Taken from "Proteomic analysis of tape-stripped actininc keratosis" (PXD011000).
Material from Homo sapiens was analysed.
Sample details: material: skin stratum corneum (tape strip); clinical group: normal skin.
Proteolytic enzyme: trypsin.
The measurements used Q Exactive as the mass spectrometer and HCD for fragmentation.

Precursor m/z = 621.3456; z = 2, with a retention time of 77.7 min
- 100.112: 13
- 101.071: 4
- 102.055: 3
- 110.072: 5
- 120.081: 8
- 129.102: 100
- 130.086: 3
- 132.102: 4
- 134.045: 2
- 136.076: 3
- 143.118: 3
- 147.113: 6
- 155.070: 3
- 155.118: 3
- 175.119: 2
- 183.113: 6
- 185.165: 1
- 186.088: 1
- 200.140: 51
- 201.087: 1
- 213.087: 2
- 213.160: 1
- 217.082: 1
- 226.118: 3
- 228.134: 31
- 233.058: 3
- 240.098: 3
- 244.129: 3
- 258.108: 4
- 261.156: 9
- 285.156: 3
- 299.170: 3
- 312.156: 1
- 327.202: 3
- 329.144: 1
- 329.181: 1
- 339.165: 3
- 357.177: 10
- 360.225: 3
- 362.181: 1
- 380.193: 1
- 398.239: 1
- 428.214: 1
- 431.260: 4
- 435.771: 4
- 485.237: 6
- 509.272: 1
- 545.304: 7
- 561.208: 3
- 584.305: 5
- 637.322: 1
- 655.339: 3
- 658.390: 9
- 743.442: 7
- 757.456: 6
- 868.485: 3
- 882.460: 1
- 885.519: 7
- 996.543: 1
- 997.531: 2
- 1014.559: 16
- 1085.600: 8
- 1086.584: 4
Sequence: [+57.0215]-VAEQVLNAVNK (confidence 80%)
What each peak is: 101.07 imm Q; 102.06 imm E; 129.10 a1; 130.09 y1-NH3; 147.11 y1; 185.17 internal VL-CO; 186.09 internal NA; 200.14 a2; 201.09 internal AE; 213.16 internal VL; 228.13 b2; 240.10 internal EQ-H2O; 244.13 y2-NH3; 258.11 internal EQ; 261.16 y2; 285.16 internal NAV; 299.17 internal LNA; 327.20 internal VLN; 329.14 internal AEQ; 329.18 a3; 339.17 b3-H2O; 357.18 b3; 360.23 y3; 398.24 internal VLNA; 428.21 internal AEQV; 431.26 y4; 485.24 b4; 545.30 y5; 584.31 b5; 658.39 y6; 757.46 y7; 868.49 y8-NH3; 882.46 b8; 885.52 y8; 996.54 y9-H2O; 997.53 y9-NH3; 1014.56 y9; 1085.60 y10